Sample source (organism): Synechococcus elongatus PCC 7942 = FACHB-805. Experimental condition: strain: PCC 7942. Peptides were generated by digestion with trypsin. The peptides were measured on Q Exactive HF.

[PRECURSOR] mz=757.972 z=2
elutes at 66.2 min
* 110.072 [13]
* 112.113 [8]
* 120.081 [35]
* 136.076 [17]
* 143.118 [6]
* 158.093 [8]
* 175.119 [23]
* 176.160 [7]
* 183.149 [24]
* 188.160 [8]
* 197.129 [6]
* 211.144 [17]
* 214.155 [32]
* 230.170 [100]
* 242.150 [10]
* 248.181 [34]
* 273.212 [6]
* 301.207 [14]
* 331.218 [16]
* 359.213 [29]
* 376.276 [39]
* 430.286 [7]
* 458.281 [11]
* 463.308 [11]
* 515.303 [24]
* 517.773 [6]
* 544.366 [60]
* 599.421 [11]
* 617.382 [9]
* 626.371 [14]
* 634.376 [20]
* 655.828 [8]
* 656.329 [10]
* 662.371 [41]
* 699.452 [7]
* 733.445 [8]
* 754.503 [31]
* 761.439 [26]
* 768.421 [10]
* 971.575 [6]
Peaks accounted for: 120.081 [imm(F)] | 183.149 [internal-PL-CO] | 197.129 [internal-VP] | 211.144 [internal-PL] | 230.170 [intact tag] | 331.218 [a1] | 359.213 [b1] | 376.276 [y1] | 430.286 [a2] | 458.281 [b2] | 515.303 [b3] | 544.366 [y3] | 634.376 [a4] | 662.371 [b4] | 733.445 [a5] | 754.503 [y5] | 761.439 [b5] | 971.575 [b7]
What it could be: {"(+229.16)-EVGFVPLPAK(+229.16)": 0.99}
PTMs: a TMT 6/10/11-plex tag on the N-terminus and a TMT 6/10/11-plex tag on K10 | Molecular formula: C67[13C]8H121N13[15N]2O17 | Monoisotopic mass: 1513.9274 Da